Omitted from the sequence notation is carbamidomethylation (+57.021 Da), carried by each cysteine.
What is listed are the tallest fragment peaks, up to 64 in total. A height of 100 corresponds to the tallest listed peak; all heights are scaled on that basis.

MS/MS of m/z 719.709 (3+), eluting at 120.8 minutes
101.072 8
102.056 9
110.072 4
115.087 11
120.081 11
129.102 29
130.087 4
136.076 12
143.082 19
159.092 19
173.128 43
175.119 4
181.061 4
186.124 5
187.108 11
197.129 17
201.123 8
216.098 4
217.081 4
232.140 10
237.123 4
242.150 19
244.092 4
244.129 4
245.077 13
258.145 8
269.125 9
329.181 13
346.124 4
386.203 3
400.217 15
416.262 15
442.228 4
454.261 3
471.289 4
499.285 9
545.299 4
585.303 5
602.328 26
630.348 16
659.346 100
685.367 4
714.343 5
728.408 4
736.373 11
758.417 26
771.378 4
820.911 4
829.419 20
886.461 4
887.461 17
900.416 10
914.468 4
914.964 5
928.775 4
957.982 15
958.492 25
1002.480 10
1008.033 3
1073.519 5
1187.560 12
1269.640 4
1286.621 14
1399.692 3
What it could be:
#1 SQLGPTANLSLEMGTGQLPSR	0.45
Measured neutral mass: 2156.105 Da
Peak labels: 101.072 [Imm-Q]; 102.056 [Imm-E]; 175.119 [y1]; 216.098 [b2]; 329.181 [b3]; 386.203 [b4]; 758.417 [y7]; 829.419 [y16-NH3++]; 886.461 [y17++]; 914.964 [y18++]; 1399.692 [b14]

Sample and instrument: The sample analysed here came from Mus musculus. Sample conditions: material: cerebrospinal fluid; time: adult. Digestion of the proteins employed trypsin. Data were collected with HCD fragmentation on Q Exactive.